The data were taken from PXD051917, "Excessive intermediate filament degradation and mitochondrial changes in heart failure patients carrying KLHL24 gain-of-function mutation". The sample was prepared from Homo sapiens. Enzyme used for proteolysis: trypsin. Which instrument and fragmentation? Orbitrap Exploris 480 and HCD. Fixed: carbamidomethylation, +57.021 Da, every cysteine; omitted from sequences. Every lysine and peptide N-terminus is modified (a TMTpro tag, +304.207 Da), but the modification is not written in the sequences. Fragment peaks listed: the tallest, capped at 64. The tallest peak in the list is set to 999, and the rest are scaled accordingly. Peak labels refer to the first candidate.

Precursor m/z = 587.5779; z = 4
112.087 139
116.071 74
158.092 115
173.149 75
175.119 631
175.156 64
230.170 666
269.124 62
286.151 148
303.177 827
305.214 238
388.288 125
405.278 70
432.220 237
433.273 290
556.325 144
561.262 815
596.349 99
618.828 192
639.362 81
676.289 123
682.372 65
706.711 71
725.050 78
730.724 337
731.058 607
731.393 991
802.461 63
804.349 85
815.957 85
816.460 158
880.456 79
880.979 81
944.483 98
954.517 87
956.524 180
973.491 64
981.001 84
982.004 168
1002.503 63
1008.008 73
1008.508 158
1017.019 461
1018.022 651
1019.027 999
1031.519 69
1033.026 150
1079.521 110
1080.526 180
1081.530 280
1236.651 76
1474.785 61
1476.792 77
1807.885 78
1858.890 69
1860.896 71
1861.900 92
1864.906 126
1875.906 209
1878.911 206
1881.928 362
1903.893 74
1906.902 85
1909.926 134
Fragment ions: y1 +R at 175.119, y2 +Q at 303.177, y3 +E at 432.220, y4 +E at 561.262, y5 +D at 676.289, y6 +Q at 804.349, y7 +K at 1236.651, y7²⁺ at 618.828, b1 +Q at 433.273, b4²⁺ +MKD at 556.325, b7³⁺ +KQD at 596.349, b8³⁺ +E at 639.362, b9³⁺ +E at 682.372, y1-NH3 at 158.092, y2-NH3 at 286.151, a1 at 405.278, R-NH3 immonium at 112.087, cleaved tag at 305.214
Leading candidate: QMKDKQDEEQR
Probability correct: 99%
Modified residues: only the fixed ones
Molecular formula: C80[13C]21H170N22[15N]6O32S
Calculated monoisotopic mass: 2346.2783 Da
Error: +1.8 ppm
Backbone bonds with an ion: 8 of 10
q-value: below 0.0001
Taxon: Homo sapiens